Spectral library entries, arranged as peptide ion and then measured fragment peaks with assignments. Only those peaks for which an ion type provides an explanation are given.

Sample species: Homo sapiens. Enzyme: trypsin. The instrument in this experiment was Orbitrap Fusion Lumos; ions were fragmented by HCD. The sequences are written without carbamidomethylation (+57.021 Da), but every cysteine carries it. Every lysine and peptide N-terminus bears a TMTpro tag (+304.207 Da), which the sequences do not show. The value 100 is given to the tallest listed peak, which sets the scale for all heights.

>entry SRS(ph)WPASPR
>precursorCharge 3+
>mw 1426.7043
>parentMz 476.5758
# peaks
112.087 : 9.4 imm(R-NH3)
141.102 : 3.1 int. PA-CO
157.097 : 3.7 int. SP-CO
157.108 : 3.0 y1-H2O
158.092 : 11.5 y1-NH3
159.092 : 18.0 imm(W)
167.081 : 2.9 int. SP-H2O
169.097 : 3.3 int. PA
175.119 : 25.2 y1
185.092 : 4.2 int. SP
238.119 : 5.2 int. PAS-H2O
255.145 : 45.2 y2-NH3
256.129 : 8.3 int. PAS
264.150 : 8.3 y5 2+
272.172 : 15.8 y2
274.677 : 28.1 b2 2+
305.214 : 21.3 tag ion
309.188 : 56.5 b3-H3PO4 2+
341.193 : 3.3 y3-H2O
342.177 : 10.3 y3-NH3
358.176 : 6.6 b3 2+
359.204 : 9.7 y3
392.246 : 10.6 b1
402.228 : 12.0 b4-H3PO4 2+
430.241 : 18.3 y4
443.916 : 24.7 p-H3PO4 3+
469.751 : 2.7 y8-H3PO4 2+
486.272 : 3.1 b6-H3PO4 2+
509.283 : 4.1 y5-H2O
510.267 : 7.4 y5-NH3
527.294 : 100.0 y5
529.789 : 7.9 b7-H3PO4 2+
531.321 : 7.7 b2-NH3
548.347 : 4.6 b2
569.771 : 3.0 b7-H2O 2+
695.361 : 2.9 y6-H2O
696.347 : 3.8 y6-NH3
713.372 : 28.4 y6
782.393 : 30.7 y7-H3PO4
//
Chance of being right: 99%

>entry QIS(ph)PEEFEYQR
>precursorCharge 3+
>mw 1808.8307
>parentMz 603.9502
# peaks
120.081 : 29.5 imm(F)
136.076 : 26.6 imm(Y)
158.092 : 4.7 y1-NH3
175.119 : 39.7 y1
286.151 : 13.1 y2-NH3
303.177 : 11.1 y2
305.214 : 47.8 tag ion
356.145 : 5.1 int. PEE
405.278 : 17.0 a1
433.273 : 100.0 b1
449.214 : 8.5 y3-NH3
466.241 : 35.3 y3
518.361 : 5.6 a2
546.357 : 11.0 b2
577.273 : 8.2 y4-H2O
595.283 : 38.7 y4
615.378 : 37.1 b3-H3PO4
742.352 : 58.4 y5
841.472 : 14.6 b5-H3PO4
853.383 : 16.6 y6-H2O
871.393 : 64.6 y6
970.514 : 6.9 b6-H3PO4
982.425 : 29.2 y7-H2O
1000.435 : 31.0 y7
1097.488 : 4.5 y8
1279.590 : 4.4 y10-H3PO4
//
Chance of being right: 99%

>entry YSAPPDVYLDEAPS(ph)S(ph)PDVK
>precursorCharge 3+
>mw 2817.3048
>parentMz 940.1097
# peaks
136.076 : 23.1 imm(Y)
141.102 : 5.8 int. AP-CO
169.097 : 9.5 int. AP
185.092 : 4.4 int. PD-CO
195.113 : 6.4 int. PP
213.087 : 12.9 int. PD
217.082 : 4.8 int. DE-CO
229.118 : 4.5 int. LD
245.077 : 9.4 int. DE
256.130 : 3.5 int. SAP
305.214 : 28.3 tag ion
310.140 : 23.2 int. PPD
312.156 : 7.1 int. PDV
316.114 : 4.0 int. DEA
381.738 : 10.2 y4 2+
409.208 : 12.0 int. PPDV
416.248 : 5.1 y5-H3PO4 2+
440.282 : 3.9 a1
451.320 : 100.0 y1
468.278 : 15.4 b1
537.300 : 4.4 b2-H2O
548.274 : 3.5 y7-H3PO4 2+
550.388 : 35.1 y2
555.310 : 22.4 b2
572.271 : 6.0 int. PPDVY
597.263 : 6.0 y7 2+
598.352 : 13.3 a3
608.337 : 16.5 b3-H2O
626.347 : 80.1 b3
647.405 : 3.5 y3-H2O
665.415 : 15.6 y3
685.355 : 4.3 int. PPDVYL
723.399 : 4.7 b4
762.468 : 32.8 y4
831.489 : 6.3 y5-H3PO4
935.479 : 40.1 b6
1034.548 : 26.8 b7
1197.612 : 4.7 b8
1554.763 : 3.6 b11
//
Chance of being right: 99%

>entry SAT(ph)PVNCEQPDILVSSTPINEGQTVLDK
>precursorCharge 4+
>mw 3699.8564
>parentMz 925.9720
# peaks
305.214 : 24.1 tag ion
311.172 : 6.4 int. PVN
325.187 : 16.6 int. PIN
326.171 : 48.4 int. PDI
392.246 : 12.5 b1
404.123 : 8.5 int. NCE
418.139 : 12.9 int. CEQ
439.255 : 14.8 int. PDIL
451.320 : 76.9 y1
454.230 : 17.9 int. QPDI
463.283 : 15.4 b2
532.181 : 10.4 int. NCEQ
538.324 : 10.4 int. PDILV
546.321 : 100.0 b3-H3PO4
566.347 : 72.1 y2
639.309 : 8.0 int. PINEGQ
644.297 : 14.6 b3
679.431 : 81.0 y3
742.442 : 25.6 b5-H3PO4
778.499 : 20.8 y4
840.419 : 42.1 b5
856.484 : 17.4 b6-H3PO4
879.546 : 23.3 y5
954.462 : 17.0 b6
1064.627 : 9.8 y7
1243.535 : 8.2 b8
1273.617 : 9.9 b9-H3PO4
1274.619 : 14.8 b9-H3PO4 M+1
1307.714 : 7.2 y9
1371.591 : 25.4 b9
//
Chance of being right: 99%